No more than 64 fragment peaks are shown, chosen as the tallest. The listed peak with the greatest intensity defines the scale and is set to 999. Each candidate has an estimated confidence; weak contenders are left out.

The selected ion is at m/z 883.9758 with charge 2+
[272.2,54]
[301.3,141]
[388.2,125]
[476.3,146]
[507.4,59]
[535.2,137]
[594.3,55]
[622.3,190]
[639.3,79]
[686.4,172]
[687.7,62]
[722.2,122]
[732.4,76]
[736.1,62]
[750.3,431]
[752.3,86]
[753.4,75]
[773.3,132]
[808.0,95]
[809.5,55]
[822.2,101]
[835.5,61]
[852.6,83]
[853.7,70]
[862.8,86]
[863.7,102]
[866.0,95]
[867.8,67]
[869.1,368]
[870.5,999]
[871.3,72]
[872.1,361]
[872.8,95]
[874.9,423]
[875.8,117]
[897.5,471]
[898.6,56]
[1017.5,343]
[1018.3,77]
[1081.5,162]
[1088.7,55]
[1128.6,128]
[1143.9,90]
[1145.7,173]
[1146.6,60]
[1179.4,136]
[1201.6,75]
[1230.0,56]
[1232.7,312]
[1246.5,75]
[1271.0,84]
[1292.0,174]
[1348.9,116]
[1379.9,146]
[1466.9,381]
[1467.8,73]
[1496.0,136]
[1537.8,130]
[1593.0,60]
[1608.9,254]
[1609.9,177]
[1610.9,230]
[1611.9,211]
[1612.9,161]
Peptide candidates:
- (tmt)-ASFSQFPSPIGFPR: 0.99
Mods: a TMT 6/10/11-plex tag on the N-terminus; Bond coverage: 12 of 13; Organism: Paratrimastix pyriformis
Fragment assignments:
- y8, 870.5
- b6, 897.5
- b5, 750.3
- prec-H2O 2+, 874.9
- y13, 1466.9
- y9, 1017.5
- y11, 1232.7
- b4, 622.3
- b10, 1292.0
- y10, 1145.7
- y6, 686.4
- b8, 1081.5
- y12, 1379.9
- y4, 476.3
- b1, 301.3
- b3, 535.2
- b12, 1496.0
- y7, 773.3
- y10-NH3, 1128.6
- b2, 388.2
- a5, 722.2
- b11, 1348.9
- y8-H2O, 852.6
- b5-H2O, 732.4
- y8 13C, 871.3
- y10 13C, 1146.6
- b13, 1593.0
- a3, 507.4
- b6 13C, 898.6
- a4, 594.3
- y2, 272.2

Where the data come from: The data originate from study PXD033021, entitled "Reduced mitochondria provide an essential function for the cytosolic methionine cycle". Taxon: Paratrimastix pyriformis. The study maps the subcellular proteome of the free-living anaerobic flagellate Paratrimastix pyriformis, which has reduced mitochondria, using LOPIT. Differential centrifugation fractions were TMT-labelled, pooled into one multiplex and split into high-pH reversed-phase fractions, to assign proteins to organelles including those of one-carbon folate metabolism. Sample details: material: cells; tmt channels: differential centrifugation subcellular fractions (LOPIT). The proteins underwent trypsin digestion. The mass spectrometer used was Orbitrap Fusion, with CID as the fragmentation method. Expect fragment mass errors of up to 0.5 m/z.